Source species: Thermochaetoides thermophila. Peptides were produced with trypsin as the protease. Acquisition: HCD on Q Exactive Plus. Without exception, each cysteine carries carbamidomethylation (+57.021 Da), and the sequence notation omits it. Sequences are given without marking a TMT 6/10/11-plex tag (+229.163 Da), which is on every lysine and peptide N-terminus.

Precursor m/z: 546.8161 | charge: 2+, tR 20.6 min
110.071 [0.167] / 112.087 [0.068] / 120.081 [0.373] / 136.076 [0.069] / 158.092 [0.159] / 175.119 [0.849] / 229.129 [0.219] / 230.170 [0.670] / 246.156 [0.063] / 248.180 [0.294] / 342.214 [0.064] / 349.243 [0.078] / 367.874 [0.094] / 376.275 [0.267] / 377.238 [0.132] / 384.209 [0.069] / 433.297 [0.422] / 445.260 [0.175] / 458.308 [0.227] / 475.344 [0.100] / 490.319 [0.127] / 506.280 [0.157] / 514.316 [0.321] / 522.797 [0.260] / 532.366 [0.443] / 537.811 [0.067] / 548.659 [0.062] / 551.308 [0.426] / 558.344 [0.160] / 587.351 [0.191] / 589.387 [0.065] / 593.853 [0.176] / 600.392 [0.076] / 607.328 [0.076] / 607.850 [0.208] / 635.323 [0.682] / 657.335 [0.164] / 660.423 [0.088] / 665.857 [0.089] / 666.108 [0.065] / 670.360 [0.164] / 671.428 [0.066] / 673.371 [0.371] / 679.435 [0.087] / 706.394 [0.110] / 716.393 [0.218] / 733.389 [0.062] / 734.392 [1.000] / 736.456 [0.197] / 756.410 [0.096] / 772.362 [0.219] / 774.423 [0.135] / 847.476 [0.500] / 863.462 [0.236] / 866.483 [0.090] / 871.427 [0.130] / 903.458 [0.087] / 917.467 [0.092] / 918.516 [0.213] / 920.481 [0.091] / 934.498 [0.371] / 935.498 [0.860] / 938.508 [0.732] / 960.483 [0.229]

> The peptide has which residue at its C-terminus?
Arginine (R).

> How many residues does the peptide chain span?
The peptide is 7 residues long.

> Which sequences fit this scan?
FEEVIAR, almost certain, 99%

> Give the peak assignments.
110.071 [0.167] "unassigned" / 112.087 [0.068] "imm(R-NH3)" / 120.081 [0.373] "imm(F)" / 136.076 [0.069] "unassigned" / 158.092 [0.159] "y1-NH3+" / 175.119 [0.849] "y1+" / 229.129 [0.219] "y2-NH3+" / 230.170 [0.670] "tag ion" / 246.156 [0.063] "y2+" / 248.180 [0.294] "unassigned" / 342.214 [0.064] "y3-NH3+" / 349.243 [0.078] "a1+" / 367.874 [0.094] "unassigned" / 376.275 [0.267] "unassigned" / 377.238 [0.132] "b1+" / 384.209 [0.069] "unassigned" / 433.297 [0.422] "unassigned" / 445.260 [0.175] "unassigned" / 458.308 [0.227] "y4+" / 475.344 [0.100] "unassigned" / 490.319 [0.127] "unassigned" / 506.280 [0.157] "b2+" / 514.316 [0.321] "unassigned" / 522.797 [0.260] "unassigned" / 532.366 [0.443] "unassigned" / 537.811 [0.067] "prec-H2O++" / 548.659 [0.062] "unassigned" / 551.308 [0.426] "unassigned" / 558.344 [0.160] "unassigned" / 587.351 [0.191] "y5+" / 589.387 [0.065] "unassigned" / 593.853 [0.176] "unassigned" / 600.392 [0.076] "unassigned" / 607.328 [0.076] "a3+" / 607.850 [0.208] "unassigned" / 635.323 [0.682] "b3+" / 657.335 [0.164] "unassigned" / 660.423 [0.088] "unassigned" / 665.857 [0.089] "unassigned" / 666.108 [0.065] "unassigned" / 670.360 [0.164] "unassigned" / 671.428 [0.066] "unassigned" / 673.371 [0.371] "unassigned" / 679.435 [0.087] "unassigned" / 706.394 [0.110] "a4+" / 716.393 [0.218] "y6+" / 733.389 [0.062] "unassigned" / 734.392 [1.000] "b4+" / 736.456 [0.197] "unassigned" / 756.410 [0.096] "unassigned" / 772.362 [0.219] "unassigned" / 774.423 [0.135] "unassigned" / 847.476 [0.500] "b5+" / 863.462 [0.236] "unassigned" / 866.483 [0.090] "unassigned" / 871.427 [0.130] "unassigned" / 903.458 [0.087] "unassigned" / 917.467 [0.092] "unassigned" / 918.516 [0.213] "b6+" / 920.481 [0.091] "unassigned" / 934.498 [0.371] "unassigned" / 935.498 [0.860] "unassigned" / 938.508 [0.732] "unassigned" / 960.483 [0.229] "unassigned"